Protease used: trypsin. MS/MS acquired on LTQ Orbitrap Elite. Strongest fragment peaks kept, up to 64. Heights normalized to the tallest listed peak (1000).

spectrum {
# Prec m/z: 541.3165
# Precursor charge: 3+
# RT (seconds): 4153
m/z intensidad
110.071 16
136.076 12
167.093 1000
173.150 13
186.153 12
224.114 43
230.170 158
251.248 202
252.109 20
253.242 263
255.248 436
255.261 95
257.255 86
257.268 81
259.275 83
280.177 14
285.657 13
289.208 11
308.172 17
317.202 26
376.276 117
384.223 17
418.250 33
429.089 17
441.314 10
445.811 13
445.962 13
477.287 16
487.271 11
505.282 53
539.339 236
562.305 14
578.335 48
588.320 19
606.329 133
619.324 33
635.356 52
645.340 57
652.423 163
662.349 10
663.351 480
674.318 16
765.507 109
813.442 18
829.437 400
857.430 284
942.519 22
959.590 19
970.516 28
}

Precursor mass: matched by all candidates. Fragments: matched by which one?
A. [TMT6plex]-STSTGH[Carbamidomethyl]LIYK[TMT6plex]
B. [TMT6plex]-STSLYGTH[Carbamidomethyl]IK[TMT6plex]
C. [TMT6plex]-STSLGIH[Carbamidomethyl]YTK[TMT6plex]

Candidate A, [TMT6plex]-STSTGH[Carbamidomethyl]LIYK[TMT6plex].

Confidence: highly likely
Explained peaks:
* 376.276 = y1
* 539.339 = y2
* 652.423 = y3
* 765.507 = y4
* 959.590 = y5
* 317.202 = b1
* 418.250 = b2
* 505.282 = b3
* 606.329 = b4
* 663.351 = b5
* 857.430 = b6
* 970.516 = b7
* 487.271 = b3-H2O
* 588.320 = b4-H2O
* 645.340 = b5-H2O
* 289.208 = a1
* 477.287 = a3
* 578.335 = a4
* 635.356 = a5
* 829.437 = a6
* 942.519 = a7
* 110.071 = imm. H
* 136.076 = imm. Y
* 230.170 = whole tag